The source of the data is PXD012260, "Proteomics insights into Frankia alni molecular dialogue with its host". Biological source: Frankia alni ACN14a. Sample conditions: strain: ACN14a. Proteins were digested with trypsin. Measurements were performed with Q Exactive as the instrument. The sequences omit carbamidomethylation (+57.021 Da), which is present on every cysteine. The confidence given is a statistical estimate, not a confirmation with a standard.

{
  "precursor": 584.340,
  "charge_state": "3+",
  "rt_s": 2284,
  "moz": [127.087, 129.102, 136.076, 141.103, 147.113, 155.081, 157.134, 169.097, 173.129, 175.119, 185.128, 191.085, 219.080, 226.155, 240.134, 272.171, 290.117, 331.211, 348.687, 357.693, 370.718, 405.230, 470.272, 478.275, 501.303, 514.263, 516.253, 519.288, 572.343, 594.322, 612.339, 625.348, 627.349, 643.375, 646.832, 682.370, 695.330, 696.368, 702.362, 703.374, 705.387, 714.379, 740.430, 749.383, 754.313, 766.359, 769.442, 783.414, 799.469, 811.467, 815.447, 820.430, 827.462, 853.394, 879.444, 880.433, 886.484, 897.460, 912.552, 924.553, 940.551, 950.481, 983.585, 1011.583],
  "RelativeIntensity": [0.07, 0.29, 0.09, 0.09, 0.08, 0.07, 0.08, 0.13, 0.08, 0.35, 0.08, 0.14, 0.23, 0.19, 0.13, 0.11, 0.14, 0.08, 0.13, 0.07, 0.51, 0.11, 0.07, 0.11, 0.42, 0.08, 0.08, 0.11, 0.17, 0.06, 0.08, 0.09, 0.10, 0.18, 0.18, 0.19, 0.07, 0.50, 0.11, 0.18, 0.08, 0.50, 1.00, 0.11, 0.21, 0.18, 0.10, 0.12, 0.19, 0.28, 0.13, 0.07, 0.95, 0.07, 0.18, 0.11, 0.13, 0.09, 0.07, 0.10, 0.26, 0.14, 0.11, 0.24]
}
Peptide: REEVLSILAPAAPKEK
P(correct): 99%
Modifications: none
Chemical formula: C78H135N21O24
Calculated mass: 1749.9989 Da
Intensity explained: 62%
Bonds covered: 10 of 15
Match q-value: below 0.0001
Organism: Frankia alni
Measured neutral mass: 1749.998 Da
Identified fragments:
m/z 147.113: y1
m/z 501.303: y4
m/z 572.343: y5
m/z 643.375: y6
m/z 740.430: y7
m/z 370.718: y7^2+
m/z 811.467: y8
m/z 924.553: y9
m/z 514.263: b4
m/z 627.349: b5
m/z 714.379: b6
m/z 357.693: b6^2+
m/z 827.462: b7
m/z 940.551: b8
m/z 1011.583: b9
m/z 129.102: y1-H2O
m/z 696.368: b6-H2O
m/z 348.687: b6-H2O^2+
m/z 405.230: b7-H2O^2+
m/z 799.469: a7
m/z 912.552: a8
m/z 983.585: a9
m/z 141.103: AP-CO internal
m/z 157.134: LA-CO internal
m/z 169.097: AP internal
m/z 185.128: LA internal
m/z 226.155: PK internal
m/z 240.134: APA internal
m/z 594.322: PAAPKE internal